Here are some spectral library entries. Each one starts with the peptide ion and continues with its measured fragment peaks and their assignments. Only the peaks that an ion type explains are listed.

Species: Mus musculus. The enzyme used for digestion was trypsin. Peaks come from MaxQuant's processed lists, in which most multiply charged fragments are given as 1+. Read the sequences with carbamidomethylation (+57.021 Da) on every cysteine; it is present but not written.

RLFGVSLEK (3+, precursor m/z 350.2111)
102.055 5 Imm-E
112.087 14 Imm-R-NH3
120.081 100 Imm-F
129.102 48 y1-H2O
130.086 18 y1-NH3
147.113 31 y1
242.197 9 a2
258.144 28 y2-H2O
270.191 20 b2
276.155 18 y2
389.238 9 y3
417.259 9 b3
446.288 25 a4
474.282 98 b4
476.271 35 y4
573.344 6 b5
Conf.: 99%

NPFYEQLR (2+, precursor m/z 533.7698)
101.071 34 Imm-Q
102.055 9 Imm-E
120.081 62 Imm-F
136.076 32 Imm-Y
158.092 9 y1-NH3
175.119 51 y1
184.109 8 a2
195.077 8 b2-NH3
212.104 8 b2
288.204 19 y2
342.148 8 b3-NH3
416.267 26 y3
545.305 48 y4
708.366 100 y5
855.434 49 y6
952.492 17 y7
Conf.: 99%

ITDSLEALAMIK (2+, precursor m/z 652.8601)
129.102 71 y1-H2O
130.086 37 y1-NH3
147.113 69 y1
187.144 100 a2
197.128 38 b2-H2O
215.138 78 b2
260.197 43 y2
312.154 25 b3-H2O
391.234 26 y3
399.186 22 b4-H2O
462.273 40 y4
646.391 42 y6
775.439 85 y7
888.518 23 y8
975.543 44 y9
1090.575 77 y10
1191.622 74 y11
Conf.: 99%

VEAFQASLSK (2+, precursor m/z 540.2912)
101.071 7 Imm-Q
102.055 12 Imm-E
120.081 100 Imm-F
129.102 71 y1-H2O
130.086 46 y1-NH3
147.113 76 y1
201.123 72 a2
229.118 53 b2
234.145 12 y2
300.156 12 b3
347.174 8 int(AFQ)
434.261 21 y4
505.302 23 y5
633.357 23 y6
780.424 29 y7
851.462 68 y8
980.503 22 y9
Conf.: 99%